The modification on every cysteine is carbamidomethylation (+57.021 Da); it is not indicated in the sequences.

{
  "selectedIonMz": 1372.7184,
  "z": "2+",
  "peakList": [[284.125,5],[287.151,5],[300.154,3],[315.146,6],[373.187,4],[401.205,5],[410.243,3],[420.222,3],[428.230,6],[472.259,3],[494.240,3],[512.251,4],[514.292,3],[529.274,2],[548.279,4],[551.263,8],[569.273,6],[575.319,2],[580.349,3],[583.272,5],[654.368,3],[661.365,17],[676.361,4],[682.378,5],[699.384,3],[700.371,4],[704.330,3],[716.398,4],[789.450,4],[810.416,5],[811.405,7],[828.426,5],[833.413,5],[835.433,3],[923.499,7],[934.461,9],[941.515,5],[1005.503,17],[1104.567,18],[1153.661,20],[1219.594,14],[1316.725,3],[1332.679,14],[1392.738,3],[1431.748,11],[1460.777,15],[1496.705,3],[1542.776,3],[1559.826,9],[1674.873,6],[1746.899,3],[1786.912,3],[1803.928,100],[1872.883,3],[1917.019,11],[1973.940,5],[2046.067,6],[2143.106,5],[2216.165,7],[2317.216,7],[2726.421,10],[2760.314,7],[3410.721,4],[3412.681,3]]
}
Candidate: QWLTGLELPFQVIDVATGDLGASASR (confidence 99%)
Modifications: none
Formula: C123H194N32O39
Calculated mass: 2743.4181 Da
Explained intensity: 68%
Bonds covered: 16 of 25
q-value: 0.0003
Protein match: Serine--tRNA ligase (serS, A0ABY3Z2B6)
Location: 294-319
Order not shown by the fragments: Q1-W2, G5-L6, P9-Q11, G18-D19, G21-A22, S23-R26
Marked peaks: y18 1803.928, y12 1104.567, y7 661.365, y11 1005.503, y14 1332.679, y13 1219.594, y19 1917.019, y15 1431.748, y10 934.461, y22 2216.165, y23 2317.216, b8-H2O 923.499, b7-NH3 811.405, b3 428.230, y20 2046.067, b5-NH3 569.273, b2 315.146, b8 941.515, b7-H2O 810.416, y9 833.413, internal TGLE 401.205, b7 828.426, a2 287.151, y6 548.279, internal PFQVID 700.371, b4-NH3 512.251, internal PFQ 373.187, internal GLE 300.154, y18-NH3 1786.912, internal PFQV 472.259, y16-NH3 1542.776, y4 420.222, b6 699.384, b4 529.274

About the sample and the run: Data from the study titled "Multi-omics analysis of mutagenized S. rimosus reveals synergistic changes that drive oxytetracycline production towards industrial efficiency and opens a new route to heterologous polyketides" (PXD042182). The sample was taken from Streptomyces rimosus subsp. rimosus. Experimental condition: material: cells. The protease used was trypsin. Instrument of acquisition: Q Exactive HF. Where isotope peaks gave a fragment's charge, it was converted to its singly charged m/z.